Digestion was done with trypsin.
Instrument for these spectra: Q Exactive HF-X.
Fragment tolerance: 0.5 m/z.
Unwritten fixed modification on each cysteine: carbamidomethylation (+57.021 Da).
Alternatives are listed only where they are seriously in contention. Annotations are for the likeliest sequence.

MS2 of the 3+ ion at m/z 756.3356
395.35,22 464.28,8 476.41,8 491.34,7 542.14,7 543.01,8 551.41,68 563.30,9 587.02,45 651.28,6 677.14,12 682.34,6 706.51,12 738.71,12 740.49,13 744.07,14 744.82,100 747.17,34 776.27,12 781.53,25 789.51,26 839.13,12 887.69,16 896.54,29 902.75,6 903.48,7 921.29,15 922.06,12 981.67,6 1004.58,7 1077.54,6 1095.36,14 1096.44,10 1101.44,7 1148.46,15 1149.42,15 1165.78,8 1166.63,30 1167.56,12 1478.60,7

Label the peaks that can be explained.
395.35 (y6++), 464.28 (y3+), 476.41 (b5+), 551.41 (y9++), 563.30 (y4+), 587.02 (y10++), 651.28 (y11++), 706.51 (b7+), 781.53 (y13++), 789.51 (y6+), 839.13 (y14++), 887.69 (y15-H2O++), 896.54 (y15++), 902.75 (b17++), 903.48 (y7+), 981.67 (y17++), 1004.58 (y8+), 1077.54 (b10-H2O+), 1095.36 (b10+), 1096.44 (b10+ iso1), 1101.44 (y9+), 1166.63 (b11+), 1167.56 (b11+ iso1), 1478.60 (b14+)

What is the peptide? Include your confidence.
GFTGIDDPYEAPTNPEVECR
Chance of being right: 0.99

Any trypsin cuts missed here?
None present.

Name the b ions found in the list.
b5, b7, b10, b11, b14 and b17.

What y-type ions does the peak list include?
y3, y4, y6, y7, y8, y9, y10, y11, y13, y14, y15 and y17.